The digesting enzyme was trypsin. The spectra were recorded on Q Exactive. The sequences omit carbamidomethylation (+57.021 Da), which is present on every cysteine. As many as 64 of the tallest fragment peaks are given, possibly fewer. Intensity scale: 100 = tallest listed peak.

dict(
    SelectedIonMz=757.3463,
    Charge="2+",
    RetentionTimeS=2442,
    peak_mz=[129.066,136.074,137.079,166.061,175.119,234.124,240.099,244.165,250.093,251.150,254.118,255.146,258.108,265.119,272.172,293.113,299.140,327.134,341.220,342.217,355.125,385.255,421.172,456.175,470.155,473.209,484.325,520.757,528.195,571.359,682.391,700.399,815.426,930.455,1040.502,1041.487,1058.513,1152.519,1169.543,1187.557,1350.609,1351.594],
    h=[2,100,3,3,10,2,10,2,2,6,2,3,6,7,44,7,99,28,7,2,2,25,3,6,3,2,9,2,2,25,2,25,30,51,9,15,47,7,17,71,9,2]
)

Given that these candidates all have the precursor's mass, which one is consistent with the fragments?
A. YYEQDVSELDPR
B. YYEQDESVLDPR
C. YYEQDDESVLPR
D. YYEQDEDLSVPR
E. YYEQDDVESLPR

Pick C, YYEQDDESVLPR.

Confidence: near certain
Assignments:
- Y immonium, 136.074
- a2, 299.140
- y10, 1187.557
- y8, 930.455
- y9, 1058.513
- y2, 272.172
- y7, 815.426
- b2, 327.134
- y3, 385.255
- y5, 571.359
- y6, 700.399
- y10-H2O, 1169.543
- y9-NH3, 1041.487
- internal EQ-H2O, 240.099
- y1, 175.119
- y11, 1350.609
- y9-H2O, 1040.502
- y4, 484.325
- internal YE, 293.113
- internal YE-CO, 265.119
- b3, 456.175
- internal EQ, 258.108
- y2-NH3, 255.146
- Y immonium M+1, 137.079
- internal YEQ, 421.172
- y6-H2O, 682.391
- y9-H2O++, 520.757